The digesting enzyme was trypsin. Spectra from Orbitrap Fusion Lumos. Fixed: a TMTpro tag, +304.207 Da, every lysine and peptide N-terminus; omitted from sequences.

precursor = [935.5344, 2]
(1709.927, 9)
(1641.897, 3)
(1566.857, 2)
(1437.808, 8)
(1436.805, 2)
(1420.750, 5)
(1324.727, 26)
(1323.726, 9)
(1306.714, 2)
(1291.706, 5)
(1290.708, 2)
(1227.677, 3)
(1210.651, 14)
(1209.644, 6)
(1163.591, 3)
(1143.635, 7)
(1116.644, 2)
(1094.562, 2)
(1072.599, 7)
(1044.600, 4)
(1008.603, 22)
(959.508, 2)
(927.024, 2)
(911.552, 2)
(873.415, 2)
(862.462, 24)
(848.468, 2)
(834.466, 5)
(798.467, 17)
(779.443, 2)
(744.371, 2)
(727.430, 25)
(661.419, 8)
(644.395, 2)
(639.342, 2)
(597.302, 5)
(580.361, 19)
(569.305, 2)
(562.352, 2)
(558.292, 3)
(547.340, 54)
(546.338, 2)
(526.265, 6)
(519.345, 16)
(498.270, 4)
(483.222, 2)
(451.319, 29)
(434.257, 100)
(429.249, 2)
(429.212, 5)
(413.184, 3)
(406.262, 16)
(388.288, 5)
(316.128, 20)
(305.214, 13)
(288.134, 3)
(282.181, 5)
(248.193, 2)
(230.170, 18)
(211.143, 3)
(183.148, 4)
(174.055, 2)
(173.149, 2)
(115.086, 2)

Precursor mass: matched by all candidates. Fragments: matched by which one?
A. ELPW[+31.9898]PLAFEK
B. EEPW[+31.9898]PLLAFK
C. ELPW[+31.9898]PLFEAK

Answer A: ELPW[+31.9898]PLAFEK. The counts of b and y ions that match are 16 for A, 3 for B and 12 for C.

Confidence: high, 90%
Labelled peaks:
- 451.319: y1
- 580.361: y2
- 727.430: y3
- 798.467: y4
- 911.552: y5
- 1008.603: y6
- 1323.726: y8
- 1436.805: y9
- 434.257: b1
- 547.340: b2
- 644.395: b3
- 862.462: b4
- 959.508: b5
- 1072.599: b6
- 1143.635: b7
- 1290.708: b8
- 562.352: y2-18
- 1209.644: y7-17
- 406.262: a1
- 519.345: a2
- 834.466: a4
- 1044.600: a6
- 927.024: parent-17^2
- 183.148: internal LP-28
- 211.143: internal LP
- 282.181: internal PLA
- 288.134: internal PW[+31.9898]-28
- 316.128: internal PW[+31.9898]
- 413.184: internal PW[+31.9898]P
- 429.212: internal LPW[+31.9898]
- 429.249: internal PLAF
- 526.265: internal LPW[+31.9898]P
- 558.292: internal PLAFE
- 597.302: internal PW[+31.9898]PLA
- 744.371: internal PW[+31.9898]PLAF
- 305.214: whole tag